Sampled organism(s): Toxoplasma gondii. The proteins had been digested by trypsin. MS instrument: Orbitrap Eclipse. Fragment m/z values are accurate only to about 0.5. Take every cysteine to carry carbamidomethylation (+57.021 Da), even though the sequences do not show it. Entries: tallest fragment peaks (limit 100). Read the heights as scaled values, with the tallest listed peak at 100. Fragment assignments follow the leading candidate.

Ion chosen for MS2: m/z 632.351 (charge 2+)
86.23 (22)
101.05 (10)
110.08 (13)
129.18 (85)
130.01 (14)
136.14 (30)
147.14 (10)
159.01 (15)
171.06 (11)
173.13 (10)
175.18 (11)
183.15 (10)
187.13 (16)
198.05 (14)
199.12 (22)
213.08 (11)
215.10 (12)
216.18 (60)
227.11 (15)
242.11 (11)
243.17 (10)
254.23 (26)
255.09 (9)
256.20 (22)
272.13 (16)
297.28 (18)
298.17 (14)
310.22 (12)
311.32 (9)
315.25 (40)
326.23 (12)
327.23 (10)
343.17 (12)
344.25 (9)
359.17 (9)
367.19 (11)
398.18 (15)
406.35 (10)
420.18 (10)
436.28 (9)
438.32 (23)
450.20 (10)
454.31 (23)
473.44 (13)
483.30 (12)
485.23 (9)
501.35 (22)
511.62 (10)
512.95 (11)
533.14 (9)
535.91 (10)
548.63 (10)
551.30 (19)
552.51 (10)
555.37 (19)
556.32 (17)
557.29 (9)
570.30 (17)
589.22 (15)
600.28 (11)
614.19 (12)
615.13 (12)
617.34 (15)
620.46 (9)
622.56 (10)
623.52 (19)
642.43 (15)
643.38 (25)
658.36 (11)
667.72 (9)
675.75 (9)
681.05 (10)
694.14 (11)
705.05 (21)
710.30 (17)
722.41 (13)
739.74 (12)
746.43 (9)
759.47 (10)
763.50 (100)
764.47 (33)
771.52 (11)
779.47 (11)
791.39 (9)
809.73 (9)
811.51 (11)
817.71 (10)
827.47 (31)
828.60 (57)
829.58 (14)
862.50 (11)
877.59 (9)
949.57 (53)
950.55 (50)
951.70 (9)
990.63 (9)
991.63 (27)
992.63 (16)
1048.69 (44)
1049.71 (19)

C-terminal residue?
Lysine, i.e. K.

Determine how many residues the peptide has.
It has 11 residues.

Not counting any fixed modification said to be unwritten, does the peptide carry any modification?
The answer is no.

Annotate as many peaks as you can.
y1 +K 147.14
y2 +Y 310.22
y3 +Q 438.32
y4 +I 551.30
y6 +PD 763.50
y7 +V 862.50
y8 +S 949.57
y9 +V 1048.69
b2 +SK 216.18
b3 +V 315.25
b5 +SV 501.35
y1-H2O 129.18
y6-NH3 746.43
b2-NH3 199.12
b3-H2O 297.28
p-H2O^2+ 623.52
Imm-L/I 86.23
Imm-Y 136.14
y6 iso1 764.47
y9 iso1 1049.71

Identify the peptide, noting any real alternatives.
SKVSVPDIQYK - confident, 99%

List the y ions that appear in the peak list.
y1, y2, y3, y4, y6, y7, y8 and y9.